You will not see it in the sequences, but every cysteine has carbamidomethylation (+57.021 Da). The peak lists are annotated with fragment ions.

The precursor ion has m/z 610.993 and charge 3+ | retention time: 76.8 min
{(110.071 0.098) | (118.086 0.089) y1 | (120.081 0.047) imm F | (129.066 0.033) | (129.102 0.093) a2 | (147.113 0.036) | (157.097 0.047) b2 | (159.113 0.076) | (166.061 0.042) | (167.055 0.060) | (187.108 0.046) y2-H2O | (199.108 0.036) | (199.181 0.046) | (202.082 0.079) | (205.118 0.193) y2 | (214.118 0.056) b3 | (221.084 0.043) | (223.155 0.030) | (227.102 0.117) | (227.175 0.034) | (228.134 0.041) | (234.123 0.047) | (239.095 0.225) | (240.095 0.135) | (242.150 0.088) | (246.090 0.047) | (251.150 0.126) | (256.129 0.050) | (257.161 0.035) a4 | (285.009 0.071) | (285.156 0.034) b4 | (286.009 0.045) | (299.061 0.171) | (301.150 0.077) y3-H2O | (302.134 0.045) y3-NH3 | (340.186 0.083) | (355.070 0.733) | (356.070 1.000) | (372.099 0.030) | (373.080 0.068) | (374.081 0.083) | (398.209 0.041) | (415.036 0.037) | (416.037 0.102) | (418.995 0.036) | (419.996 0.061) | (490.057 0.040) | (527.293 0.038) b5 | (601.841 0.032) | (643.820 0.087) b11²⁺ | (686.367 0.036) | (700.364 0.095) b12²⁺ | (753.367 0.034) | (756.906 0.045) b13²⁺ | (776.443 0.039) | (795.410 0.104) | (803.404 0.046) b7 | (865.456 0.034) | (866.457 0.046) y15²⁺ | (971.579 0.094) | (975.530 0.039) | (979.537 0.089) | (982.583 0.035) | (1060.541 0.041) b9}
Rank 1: VGGAK[GG]EFKEPEILNSV (98%)
Mods: a diglycine remnant of ubiquitin on K5 | Formula: C81H131N21O27 | Intensity explained: 20% | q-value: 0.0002 | Order taken from the database: E6-F7, K8-E9, P10-E11

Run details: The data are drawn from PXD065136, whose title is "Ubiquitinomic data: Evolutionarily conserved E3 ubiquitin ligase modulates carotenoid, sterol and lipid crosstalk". Organism of origin: Phaffia rhodozyma. Conditions of this sample: strain: CBS 6938; genotype: wild type; material: cells; time: 12 h culture; extract: K-ε-GG ubiquitin remnant peptide enrichment. Proteins were cut into peptides with trypsin. How were the spectra acquired? On Q Exactive HF-X, using HCD.